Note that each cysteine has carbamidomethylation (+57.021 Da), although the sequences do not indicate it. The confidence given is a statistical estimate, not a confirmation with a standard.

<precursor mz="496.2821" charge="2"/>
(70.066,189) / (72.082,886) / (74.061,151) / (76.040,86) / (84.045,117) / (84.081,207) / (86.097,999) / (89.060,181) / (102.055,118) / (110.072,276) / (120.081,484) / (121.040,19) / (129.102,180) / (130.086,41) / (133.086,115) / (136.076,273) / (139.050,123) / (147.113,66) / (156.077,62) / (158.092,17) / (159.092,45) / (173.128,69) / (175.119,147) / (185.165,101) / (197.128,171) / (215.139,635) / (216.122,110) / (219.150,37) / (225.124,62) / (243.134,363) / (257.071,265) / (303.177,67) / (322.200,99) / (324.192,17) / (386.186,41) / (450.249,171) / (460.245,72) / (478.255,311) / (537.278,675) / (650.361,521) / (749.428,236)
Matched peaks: 72.082 is Imm-V, 84.045 is Imm-E-18, 86.097 is Imm-L/I, 102.055 is a1, 120.081 is Imm-F, 158.092 is y1-17, 175.119 is y1, 215.139 is a2, 225.124 is b2-18, 243.134 is b2, 303.177 is y3, 324.192 is b3-18, 450.249 is y4, 537.278 is y5, 650.361 is y6, 749.428 is y7
Possible sequences:
1. ELVLSFAGR (0.99)
Elemental formula: C45H74N12O13; Theoretical neutral mass: 990.5498 Da; Error: -0.2 ppm; Explained intensity: 63%

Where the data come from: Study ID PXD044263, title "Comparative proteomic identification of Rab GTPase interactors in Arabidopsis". The biological material was derived from Arabidopsis thaliana. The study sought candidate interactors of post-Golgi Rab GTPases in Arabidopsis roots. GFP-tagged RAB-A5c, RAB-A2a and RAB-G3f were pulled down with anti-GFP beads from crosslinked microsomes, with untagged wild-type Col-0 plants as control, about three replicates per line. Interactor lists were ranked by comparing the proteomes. Sample conditions: strain: Col-0; material: roots; treatment: naphthyl acetic acid; dose: 5 µM; time: 3 days after treatment (17 days growth); medium: 0.3x Murashige and Skoog, 1% sucrose, liquid; extract: anti-GFP co-immunoprecipitation of crosslinked microsomes. The digest was prepared with trypsin. Acquisition instrument: Q Exactive.